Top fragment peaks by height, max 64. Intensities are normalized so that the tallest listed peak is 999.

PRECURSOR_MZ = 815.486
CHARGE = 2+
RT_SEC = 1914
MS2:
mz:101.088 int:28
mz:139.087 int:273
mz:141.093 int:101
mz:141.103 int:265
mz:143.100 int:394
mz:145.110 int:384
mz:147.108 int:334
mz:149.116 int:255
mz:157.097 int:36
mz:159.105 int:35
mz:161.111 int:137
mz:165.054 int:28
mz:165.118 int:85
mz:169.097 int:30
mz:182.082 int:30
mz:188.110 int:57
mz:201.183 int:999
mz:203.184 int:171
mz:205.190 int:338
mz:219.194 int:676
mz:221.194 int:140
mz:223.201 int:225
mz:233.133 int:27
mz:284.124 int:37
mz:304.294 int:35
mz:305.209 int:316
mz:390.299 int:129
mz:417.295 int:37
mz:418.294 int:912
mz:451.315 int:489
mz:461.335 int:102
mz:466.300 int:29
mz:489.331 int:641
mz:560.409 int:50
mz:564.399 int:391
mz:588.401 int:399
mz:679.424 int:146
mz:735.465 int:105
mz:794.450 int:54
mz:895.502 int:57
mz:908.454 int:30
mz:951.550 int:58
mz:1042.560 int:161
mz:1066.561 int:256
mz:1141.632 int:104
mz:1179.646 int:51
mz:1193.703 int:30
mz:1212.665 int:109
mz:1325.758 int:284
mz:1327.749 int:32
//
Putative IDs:
1. [iTRAQ8plex]-LAVFTDDIK[iTRAQ8plex], confident, 99%
Mods: an iTRAQ 8-plex tag on the N-terminus and an iTRAQ 8-plex tag on K9 | Chemical formula: C61[13C]14H124N16[15N]2O21 | Monoisotopic mass: 1628.9599 Da | Share of listed intensity explained: 44% | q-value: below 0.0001 | Source protein: Syntaxin-1B (A0A3Q1HTA1) | Taxon: Acanthochromis polyacanthus | Neutral mass: 1628.957 Da | Residues whose order the peaks leave open: none
Peak identities:
451.315 y1+
564.399 y2+
679.424 y3+
794.450 y4+
895.502 y5+
1042.560 y6+
1141.632 y7+
1212.665 y8+
418.294 b1+
489.331 b2+
588.401 b3+
735.465 b4+
1066.561 b7+
1179.646 b8+
390.299 a1+
461.335 a2+
560.409 a3+
305.209 intact tag

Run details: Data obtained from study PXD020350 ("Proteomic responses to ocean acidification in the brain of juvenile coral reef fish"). Taxon: Acanthochromis polyacanthus. Recorded for this sample: material: whole brain; time: juvenile, 5 weeks old; extract: protein, tryptic peptides, SCX fractionated; mixed channels: control and elevated CO2 (short-term, long-term, inter-generational) for sensitive and tolerant parental phenotypes. Protease for the digest: trypsin. The instrument was Q Exactive HF.